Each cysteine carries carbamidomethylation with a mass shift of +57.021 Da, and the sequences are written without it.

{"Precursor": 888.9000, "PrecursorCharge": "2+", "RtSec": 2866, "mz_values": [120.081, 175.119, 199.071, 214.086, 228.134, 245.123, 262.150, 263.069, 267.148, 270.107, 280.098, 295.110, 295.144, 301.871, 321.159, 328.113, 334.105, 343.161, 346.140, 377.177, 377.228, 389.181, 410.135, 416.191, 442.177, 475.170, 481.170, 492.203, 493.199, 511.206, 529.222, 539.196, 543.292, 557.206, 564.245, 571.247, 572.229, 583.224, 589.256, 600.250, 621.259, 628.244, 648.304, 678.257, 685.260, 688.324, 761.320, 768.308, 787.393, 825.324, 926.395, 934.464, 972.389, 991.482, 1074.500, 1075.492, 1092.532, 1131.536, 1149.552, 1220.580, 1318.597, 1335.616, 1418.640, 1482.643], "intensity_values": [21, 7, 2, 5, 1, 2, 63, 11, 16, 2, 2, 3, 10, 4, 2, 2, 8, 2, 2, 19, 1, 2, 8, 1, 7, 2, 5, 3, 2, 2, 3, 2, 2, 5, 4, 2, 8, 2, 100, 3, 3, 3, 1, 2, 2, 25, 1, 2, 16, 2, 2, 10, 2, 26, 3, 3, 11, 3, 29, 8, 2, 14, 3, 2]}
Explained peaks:
- 175.12: y1
- 262.15: y2
- 377.18: y3
- 492.20: y4
- 589.26: y5
- 688.32: y6
- 787.39: y7
- 934.46: y8
- 991.48: y9
- 1092.53: y10
- 1149.55: y11
- 1220.58: y12
- 1335.62: y13
- 1482.64: y14
- 295.14: b2
- 442.18: b3
- 557.21: b4
- 628.24: b5
- 685.26: b6
- 245.12: y2-NH3
- 571.25: y5-H2O
- 572.23: y5-NH3
- 1131.54: y11-H2O
- 1318.60: y13-NH3
- 539.20: b4-H2O
- 564.25: b5-CH4SO
- 768.31: b7-H2O
- 825.32: b8-H2O
- 972.39: b9-H2O
- 267.15: a2
- 600.25: a5
- 263.07: internal M[Oxidation]D
- 295.11: internal FM[Oxidation]
- 328.11: internal PDD
- 334.11: internal M[Oxidation]DA
- 410.14: internal FM[Oxidation]D
- 481.17: internal FM[Oxidation]DA
- 120.08: imm. F
Putative IDs: {"FFM[Oxidation]DAGTGFVVPDDSR": 0.99}
PTMs: oxidation on M3
Elemental formula: C79H113N19O26S
Theoretical neutral mass: 1775.7825 Da
Precursor error: +1.7 ppm
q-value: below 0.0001
Neutral mass: 1775.785 Da

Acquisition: The proteins were cleaved with trypsin. MS2 spectra: HCD, acquired on Q Exactive.